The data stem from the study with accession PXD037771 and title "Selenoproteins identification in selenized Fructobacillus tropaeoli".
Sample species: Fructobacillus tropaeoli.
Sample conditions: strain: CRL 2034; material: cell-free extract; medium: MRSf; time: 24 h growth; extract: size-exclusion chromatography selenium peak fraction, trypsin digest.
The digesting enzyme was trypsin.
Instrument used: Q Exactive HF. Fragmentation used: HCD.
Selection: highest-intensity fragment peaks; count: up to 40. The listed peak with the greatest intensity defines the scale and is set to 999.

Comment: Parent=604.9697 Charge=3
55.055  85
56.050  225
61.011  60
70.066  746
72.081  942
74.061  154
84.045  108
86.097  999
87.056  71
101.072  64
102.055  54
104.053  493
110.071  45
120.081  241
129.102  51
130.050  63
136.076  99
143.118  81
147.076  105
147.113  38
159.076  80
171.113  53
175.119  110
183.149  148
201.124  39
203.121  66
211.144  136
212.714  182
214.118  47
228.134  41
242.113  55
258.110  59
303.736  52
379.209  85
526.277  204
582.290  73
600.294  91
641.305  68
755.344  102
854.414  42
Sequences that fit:
1. TGTASSLPLMVNDFGFR (0.90)
Modifications: none
Molecular formula: C80H125N21O25S
Intensity explained: 75%
Cleavages seen: 7 of 16
Protein match: Nicotinamide phosphoribosyltransferase (FTRO_0012270, A0A3F3GWP9)
Location: 162-178
Organism: Fructobacillus tropaeoli
Neutral mass: 1811.887 Da
Identified fragments:
55.055  85 <none>
56.050  225 <none>
61.011  60 <none>
70.066  746 <immonium P>
72.081  942 <immonium V>
74.061  154 <a1>
84.045  108 <none>
86.097  999 <immonium L/I>
87.056  71 <immonium N>
101.072  64 <none>
102.055  54 <none>
104.053  493 <immonium M>
110.071  45 <none>
120.081  241 <immonium F>
129.102  51 <none>
130.050  63 <none>
136.076  99 <none>
143.118  81 <none>
147.076  105 <none>
147.113  38 <none>
159.076  80 <b2>
171.113  53 <none>
175.119  110 <y1>
183.149  148 <LP-CO internal>
201.124  39 <SL internal>
203.121  66 <none>
211.144  136 <LP internal>
212.714  182 <none>
214.118  47 <VN internal>
228.134  41 <none>
242.113  55 <b3-H2O>
258.110  59 <none>
303.736  52 <none>
379.209  85 <y3>
526.277  204 <y4>
582.290  73 <none>
600.294  91 <b7-H2O>
641.305  68 <y5>
755.344  102 <y6>
854.414  42 <y7>